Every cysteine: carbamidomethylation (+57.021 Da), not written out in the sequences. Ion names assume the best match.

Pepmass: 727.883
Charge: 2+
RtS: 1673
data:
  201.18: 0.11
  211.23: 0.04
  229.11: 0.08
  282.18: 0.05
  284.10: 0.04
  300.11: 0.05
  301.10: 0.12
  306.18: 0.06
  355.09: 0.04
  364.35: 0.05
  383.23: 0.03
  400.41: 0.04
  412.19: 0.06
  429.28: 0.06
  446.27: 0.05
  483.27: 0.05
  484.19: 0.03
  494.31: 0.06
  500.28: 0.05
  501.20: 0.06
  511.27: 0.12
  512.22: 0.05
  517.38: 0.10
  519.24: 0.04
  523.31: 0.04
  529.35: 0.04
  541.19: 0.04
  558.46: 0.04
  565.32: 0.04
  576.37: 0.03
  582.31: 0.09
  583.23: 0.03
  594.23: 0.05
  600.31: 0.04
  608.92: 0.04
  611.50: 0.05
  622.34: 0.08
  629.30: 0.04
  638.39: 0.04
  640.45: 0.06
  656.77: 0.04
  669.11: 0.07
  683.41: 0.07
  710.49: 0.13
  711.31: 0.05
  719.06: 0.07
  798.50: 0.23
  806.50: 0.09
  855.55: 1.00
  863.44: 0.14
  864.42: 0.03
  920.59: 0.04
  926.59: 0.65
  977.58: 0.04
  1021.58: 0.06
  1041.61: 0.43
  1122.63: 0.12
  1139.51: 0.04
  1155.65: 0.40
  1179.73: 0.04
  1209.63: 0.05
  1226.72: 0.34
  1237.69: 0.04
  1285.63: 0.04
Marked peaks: y4 446.27 | y5 +A 517.38 | y7²⁺ +PI 364.35 | y8 +A 798.50 | y9 +G 855.55 | y10 +A 926.59 | y11 +D 1041.61 | y12 +N 1155.65 | y13 +A 1226.72 | b2 +EV 229.11 | b3 +A 300.11 | b5 +ND 529.35 | b6 +A 600.31 | y4-NH3 429.28 | y5-NH3 500.28 | y7-NH3 710.49 | b2-H2O 211.23 | b3-H2O 282.18 | b5-H2O 511.27 | b6-H2O 582.31 | b10-H2O 920.59 | a2 201.18 | a5 501.20 | a7 629.30 | prec-H2O²⁺ 719.06
Top candidate: EVANDAGAPIATVAR (high, 99%)
PTMs: none | Formula: C61H103N19O22 | Calculated monoisotopic mass: 1453.7525 Da | Bond coverage: 9 of 14 | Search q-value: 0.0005 | Measured neutral mass: 1453.751 Da

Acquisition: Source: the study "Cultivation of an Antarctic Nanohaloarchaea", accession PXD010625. The enzyme used for digestion was trypsin. The instrument in this experiment was Orbitrap Fusion Lumos. Expect fragment mass errors of up to 0.5 m/z.